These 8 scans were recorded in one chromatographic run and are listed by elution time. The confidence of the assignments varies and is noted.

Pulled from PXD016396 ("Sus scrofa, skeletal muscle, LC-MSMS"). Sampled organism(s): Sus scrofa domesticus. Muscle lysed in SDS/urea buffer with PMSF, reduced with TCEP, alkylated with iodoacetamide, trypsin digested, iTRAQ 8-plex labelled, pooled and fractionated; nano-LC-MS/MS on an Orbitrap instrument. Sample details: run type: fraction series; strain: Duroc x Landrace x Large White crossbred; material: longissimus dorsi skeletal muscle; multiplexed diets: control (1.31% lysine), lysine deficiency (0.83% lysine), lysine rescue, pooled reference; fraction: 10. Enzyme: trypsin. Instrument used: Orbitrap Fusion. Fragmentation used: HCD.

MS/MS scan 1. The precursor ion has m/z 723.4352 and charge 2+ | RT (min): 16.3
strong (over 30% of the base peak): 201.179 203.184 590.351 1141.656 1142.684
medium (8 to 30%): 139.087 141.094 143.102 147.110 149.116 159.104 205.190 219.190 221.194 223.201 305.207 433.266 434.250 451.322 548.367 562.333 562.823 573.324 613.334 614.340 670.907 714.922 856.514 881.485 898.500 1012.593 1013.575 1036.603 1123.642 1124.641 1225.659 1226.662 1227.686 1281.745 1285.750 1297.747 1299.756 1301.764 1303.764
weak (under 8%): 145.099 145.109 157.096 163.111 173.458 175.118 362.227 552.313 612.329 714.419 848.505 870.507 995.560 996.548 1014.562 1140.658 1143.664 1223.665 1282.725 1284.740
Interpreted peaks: b2+ 590.35; y5+ 856.51; y2+ 548.37; b5+ 898.50; parent-NH3++ 714.92; b2-NH3+ 573.32; b1+ 434.25; y1+ 451.32; b5-NH3+ 881.49; a5+ 870.51; b6+ 995.56; parent-H2O++ 714.42
Suggested sequence: [iTRAQ8plex]-ERPPNPK[iTRAQ8plex]
Posterior probability: 0.80
Competing matches: another sequence or form (0.20)

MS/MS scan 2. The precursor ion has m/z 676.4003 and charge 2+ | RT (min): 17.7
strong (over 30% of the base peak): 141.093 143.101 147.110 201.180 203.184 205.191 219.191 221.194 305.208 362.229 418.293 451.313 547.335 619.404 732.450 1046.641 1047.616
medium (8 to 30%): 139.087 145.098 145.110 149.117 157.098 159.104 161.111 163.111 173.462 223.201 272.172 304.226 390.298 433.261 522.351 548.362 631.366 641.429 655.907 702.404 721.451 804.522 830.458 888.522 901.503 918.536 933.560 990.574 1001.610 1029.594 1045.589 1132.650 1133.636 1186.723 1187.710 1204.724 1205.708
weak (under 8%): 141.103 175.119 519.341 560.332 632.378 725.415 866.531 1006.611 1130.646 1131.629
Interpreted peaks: y1+ 451.31; b1+ 362.23; cleaved tag 305.21; y2+ 522.35; b4+ 631.37; b6+ 830.46; b5+ 702.40; b7+ 901.50; y4+ 721.45; y7+ 990.57; b3+ 560.33
Suggested sequence: [iTRAQ8plex]-GPTAAQAK[iTRAQ8plex]
Posterior probability: 0.90
Competing matches: -
Modified residues: an iTRAQ 8-plex tag on the N-terminus and an iTRAQ 8-plex tag on K8 | Molecular formula: C45[13C]14H102N16[15N]2O17 | Intensity explained: 18%

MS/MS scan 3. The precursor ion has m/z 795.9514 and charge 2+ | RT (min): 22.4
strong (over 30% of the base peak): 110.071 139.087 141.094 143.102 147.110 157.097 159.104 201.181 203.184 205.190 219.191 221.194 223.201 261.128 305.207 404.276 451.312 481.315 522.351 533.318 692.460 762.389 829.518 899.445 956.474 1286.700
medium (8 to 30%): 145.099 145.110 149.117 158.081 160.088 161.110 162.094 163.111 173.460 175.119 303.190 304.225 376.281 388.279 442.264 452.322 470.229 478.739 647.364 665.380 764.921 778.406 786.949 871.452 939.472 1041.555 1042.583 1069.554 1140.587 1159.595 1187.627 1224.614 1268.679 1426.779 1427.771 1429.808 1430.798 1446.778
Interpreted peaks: b4+ 762.39; b1+ 404.28; y1+ 451.31; y2+ 522.35; y5+ 829.52; b2+ 533.32; b6+ 956.47; y4+ 692.46; imm H 110.07; b5+ 899.45; b8+ 1140.59; b6++ 478.74; b7+ 1069.55; b3+ 647.36; y8+ 1187.63; y7-NH3+ 1041.56; a1+ 376.28; parent-H2O++ 786.95; b6-NH3++ 470.23; a5+ 871.45
Suggested sequence: [iTRAQ8plex]-VENDHGIAK[iTRAQ8plex]
Posterior probability: 0.99
Competing matches: -
Modified residues: an iTRAQ 8-plex tag on the N-terminus and an iTRAQ 8-plex tag on K9 | Molecular formula: C55[13C]14H115N19[15N]2O21 | Intensity explained: 36%

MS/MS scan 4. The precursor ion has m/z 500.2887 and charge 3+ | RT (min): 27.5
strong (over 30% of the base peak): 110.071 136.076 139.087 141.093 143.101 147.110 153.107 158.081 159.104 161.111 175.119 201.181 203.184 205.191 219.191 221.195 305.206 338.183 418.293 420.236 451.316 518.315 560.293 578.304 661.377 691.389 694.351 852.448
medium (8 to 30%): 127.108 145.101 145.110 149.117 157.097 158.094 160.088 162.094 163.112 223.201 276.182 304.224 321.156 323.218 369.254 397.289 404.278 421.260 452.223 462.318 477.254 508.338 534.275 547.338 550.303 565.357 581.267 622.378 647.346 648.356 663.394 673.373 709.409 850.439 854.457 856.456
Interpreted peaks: b3+ 578.30; y1+ 451.32; b4+ 691.39; b3-H2O+ 560.29; b1+ 420.24; y5+ 709.41; y4+ 622.38; y2+ 508.34; y3+ 565.36; a4+ 663.39; b2+ 477.25; b4-H2O+ 673.37
Suggested sequence: [iTRAQ8plex]-DGTLVSGGGK[iTRAQ8plex]
Posterior probability: 0.99
Competing matches: -
Modified residues: an iTRAQ 8-plex tag on the N-terminus and an iTRAQ 8-plex tag on K10 | Molecular formula: C50[13C]14H111N17[15N]2O21 | Intensity explained: 21%

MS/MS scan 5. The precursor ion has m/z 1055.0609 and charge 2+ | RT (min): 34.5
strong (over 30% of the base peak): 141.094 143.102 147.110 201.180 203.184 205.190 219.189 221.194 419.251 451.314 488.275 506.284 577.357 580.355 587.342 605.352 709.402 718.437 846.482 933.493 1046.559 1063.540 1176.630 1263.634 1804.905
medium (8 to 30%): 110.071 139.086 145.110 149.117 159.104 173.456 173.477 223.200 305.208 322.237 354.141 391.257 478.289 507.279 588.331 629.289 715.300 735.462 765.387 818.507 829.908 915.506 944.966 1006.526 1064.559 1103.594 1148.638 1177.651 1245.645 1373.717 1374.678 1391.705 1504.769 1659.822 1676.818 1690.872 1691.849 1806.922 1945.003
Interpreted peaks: b1+ 419.25; b5+ 846.48; b3+ 605.35; b2+ 506.28; b4+ 718.44; y1+ 451.31; y5+ 933.49; y8+ 1263.63; b3-H2O+ 587.34; y6+ 1046.56; b8+ 1176.63; a3+ 577.36; b2-H2O+ 488.28; y3+ 709.40; y2+ 580.36; b7+ 1063.54; y10+ 1504.77; y7+ 1103.59; imm H 110.07; b11++ 765.39; b9-H2O+ 1245.65; y9-NH3+ 1374.68; a1+ 391.26; a2+ 478.29; b12++ 829.91; b6+ 1006.53; a8+ 1148.64; int(SHE) 354.14; y12+ 1690.87; y9+ 1391.71; b3-NH3+ 588.33
Suggested sequence: [iTRAQ8plex]-NSVLQC[Carbamidomethyl]GISHEEK[iTRAQ8plex]
Posterior probability: 0.99
Competing matches: -
Modified residues: an iTRAQ 8-plex tag on the N-terminus, carbamidomethylation on C6 and an iTRAQ 8-plex tag on K13 | Molecular formula: C75[13C]14H149N25[15N]2O29S | Intensity explained: 61%

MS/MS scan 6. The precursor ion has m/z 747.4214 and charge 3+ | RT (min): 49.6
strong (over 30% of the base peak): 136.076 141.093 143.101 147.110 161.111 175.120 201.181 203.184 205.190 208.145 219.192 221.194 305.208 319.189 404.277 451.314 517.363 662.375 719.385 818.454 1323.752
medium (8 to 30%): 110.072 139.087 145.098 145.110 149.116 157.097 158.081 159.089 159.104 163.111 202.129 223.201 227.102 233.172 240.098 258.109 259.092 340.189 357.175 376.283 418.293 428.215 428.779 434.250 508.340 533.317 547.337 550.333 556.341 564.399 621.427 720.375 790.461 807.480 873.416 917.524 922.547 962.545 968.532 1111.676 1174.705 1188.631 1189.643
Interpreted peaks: b1+ 404.28; b4+ 719.39; y1+ 175.12; b5+ 818.45; y8+ 1323.75; imm Y 136.08; b12-NH3++ 968.53; y6++ 556.34; a5+ 790.46; b2+ 533.32; y4+ 550.33; a1+ 376.28; b6+ 917.52; y6+ 1111.68; y6-H2O++ 547.34; y5++ 340.19
Suggested sequence: [iTRAQ8plex]-VEEGVVPDK[iTRAQ8plex]EYVLR
Posterior probability: 0.99
Competing matches: -
Modified residues: an iTRAQ 8-plex tag on the N-terminus and an iTRAQ 8-plex tag on K9 | Molecular formula: C87[13C]14H166N24[15N]2O30 | Intensity explained: 26%

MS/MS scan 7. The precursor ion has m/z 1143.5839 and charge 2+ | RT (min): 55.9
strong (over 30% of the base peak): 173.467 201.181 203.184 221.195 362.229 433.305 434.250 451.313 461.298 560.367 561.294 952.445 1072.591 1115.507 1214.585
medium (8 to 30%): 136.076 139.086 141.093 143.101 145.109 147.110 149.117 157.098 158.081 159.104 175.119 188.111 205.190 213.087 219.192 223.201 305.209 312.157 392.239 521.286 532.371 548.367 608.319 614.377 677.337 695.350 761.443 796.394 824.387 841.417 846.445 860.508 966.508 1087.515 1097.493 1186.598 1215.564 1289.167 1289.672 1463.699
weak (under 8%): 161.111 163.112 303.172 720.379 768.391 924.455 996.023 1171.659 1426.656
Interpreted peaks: y1+ 451.31; b7+ 1115.51; b6+ 952.45; b1+ 434.25; y1-H2O+ 433.31; b8+ 1214.59; y6+ 1072.59; b5+ 824.39; cleaved tag 305.21; a7+ 1087.52; y2+ 614.38; imm Y 136.08; y4+ 860.51; b3+ 608.32; b2+ 521.29; b4+ 695.35; y3+ 761.44; a5+ 796.39; b4-H2O+ 677.34; b7-H2O+ 1097.49; b10+ 1426.66; a6+ 924.46; y7+ 1171.66
Suggested sequence: [iTRAQ8plex]-ESSSEQYVPDVFYK[iTRAQ8plex]
Posterior probability: 0.99
Competing matches: -
Modified residues: an iTRAQ 8-plex tag on the N-terminus and an iTRAQ 8-plex tag on K14 | Molecular formula: C90[13C]14H156N22[15N]2O33 | Intensity explained: 37%

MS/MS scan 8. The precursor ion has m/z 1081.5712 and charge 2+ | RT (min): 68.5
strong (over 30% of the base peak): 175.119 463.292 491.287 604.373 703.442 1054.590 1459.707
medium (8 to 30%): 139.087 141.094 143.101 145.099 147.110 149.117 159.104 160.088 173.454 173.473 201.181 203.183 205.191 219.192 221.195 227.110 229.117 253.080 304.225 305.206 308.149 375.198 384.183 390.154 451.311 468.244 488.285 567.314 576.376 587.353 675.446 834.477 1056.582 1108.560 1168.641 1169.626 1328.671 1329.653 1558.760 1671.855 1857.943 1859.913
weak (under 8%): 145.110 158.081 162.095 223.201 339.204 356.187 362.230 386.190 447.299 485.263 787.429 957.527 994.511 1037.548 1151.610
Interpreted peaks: b1+ 491.29; b2+ 604.37; y10+ 1054.59; b3+ 703.44; y1+ 175.12; y13+ 1459.71; a1+ 463.29; y15+ 1671.86; y14+ 1558.76; y12+ 1328.67; y5+ 587.35; y11+ 1168.64; a2+ 576.38; b6+ 1108.56; b4+ 834.48; y3+ 375.20; int(PGLAE) 468.24; a3+ 675.45; int(PGLAEV) 567.31; int(EV) 229.12; y4+ 488.29; y9+ 957.53; y7+ 787.43; b5+ 994.51; y11-NH3+ 1151.61; y10-NH3+ 1037.55; int(PGLA) 339.20
Suggested sequence: [iTRAQ8plex]-WLVMC[Carbamidomethyl]NPGLAEVIAER
Posterior probability: 0.99
Competing matches: -
Modified residues: an iTRAQ 8-plex tag on the N-terminus and carbamidomethylation on C5 | Molecular formula: C89[13C]7H156N25[15N]O26S2 | Intensity explained: 56%